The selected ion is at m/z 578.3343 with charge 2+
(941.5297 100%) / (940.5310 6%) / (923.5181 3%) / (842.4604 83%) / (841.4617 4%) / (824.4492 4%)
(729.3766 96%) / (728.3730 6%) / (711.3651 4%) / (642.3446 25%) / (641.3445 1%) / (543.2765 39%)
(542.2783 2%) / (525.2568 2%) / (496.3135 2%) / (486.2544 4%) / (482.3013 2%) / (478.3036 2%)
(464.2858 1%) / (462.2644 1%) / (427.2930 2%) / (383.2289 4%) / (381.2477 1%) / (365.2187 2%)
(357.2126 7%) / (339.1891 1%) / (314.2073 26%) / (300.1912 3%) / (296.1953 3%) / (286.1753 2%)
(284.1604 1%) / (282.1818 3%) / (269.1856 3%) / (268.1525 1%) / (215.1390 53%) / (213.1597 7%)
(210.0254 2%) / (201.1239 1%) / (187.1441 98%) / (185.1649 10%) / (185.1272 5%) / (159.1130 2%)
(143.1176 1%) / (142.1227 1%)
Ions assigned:
185.1272	y1
185.1649	internal IV-CO
187.1441	a2
201.1239	internal LS
213.1597	internal IV
215.1390	b2
282.1818	internal VLS-H2O
286.1753	y2
296.1953	b3-H2O
300.1912	internal VLS
314.2073	b3
357.2126	y3
427.2930	b4
462.2644	y9-H2O^2
486.2544	y4
496.3135	b5-H2O
543.2765	y5
642.3446	y6
711.3651	y7-H2O
729.3766	y7
824.4492	y8-H2O
842.4604	y8
923.5181	y9-H2O
941.5297	y9
Proposed peptide: TIVLSVGEATR[Label:13C(6)15N(4)] (99%)
PTMs: a heavy SILAC label on R11
Bonds covered: 9 of 10
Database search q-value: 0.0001
Stretches of unproven order: T1-I2

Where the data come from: The protease used was trypsin. Precursors were fragmented using HCD; instrument: Orbitrap Fusion.